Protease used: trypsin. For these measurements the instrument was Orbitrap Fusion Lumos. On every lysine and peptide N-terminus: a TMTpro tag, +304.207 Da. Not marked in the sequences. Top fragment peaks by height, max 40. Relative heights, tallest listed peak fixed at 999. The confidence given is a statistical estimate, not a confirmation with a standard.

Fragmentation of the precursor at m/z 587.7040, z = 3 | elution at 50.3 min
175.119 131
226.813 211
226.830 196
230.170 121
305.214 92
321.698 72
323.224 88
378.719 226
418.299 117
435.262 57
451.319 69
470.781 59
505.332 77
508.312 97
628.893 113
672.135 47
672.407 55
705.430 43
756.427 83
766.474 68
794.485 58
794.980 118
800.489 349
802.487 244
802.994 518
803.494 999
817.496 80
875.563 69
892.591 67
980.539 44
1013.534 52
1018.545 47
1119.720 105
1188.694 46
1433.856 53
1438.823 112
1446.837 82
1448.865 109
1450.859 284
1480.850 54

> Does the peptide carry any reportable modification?
No.

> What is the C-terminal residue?
Arginine, R.

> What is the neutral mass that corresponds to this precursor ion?
Neutral mass = 3 × (m/z − 1.00728) = 1760.090 Da.

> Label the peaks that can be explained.
378.719 (b4 2+); 175.119 (y1); 418.299 (b1); 628.893 (y8 2+); 1119.720 (y7); 305.214 (tag ion); 756.427 (b4); 505.332 (b2); 321.698 (b3 2+); 875.563 (y5-NH3); 892.591 (y5); 470.781 (b6 2+); 435.262 (b5 2+); 672.407 (y9 2+)

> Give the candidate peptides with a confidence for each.
LSHNIATLKR
Certainty: 99%

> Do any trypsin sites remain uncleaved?
Number missed: 1, directly after K9.

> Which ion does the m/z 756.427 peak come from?
Identity of m/z 756.427: b4 - the first 4 residues (LSHN), charge 1+.

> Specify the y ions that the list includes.
y1, y5, y7, y8 and y9.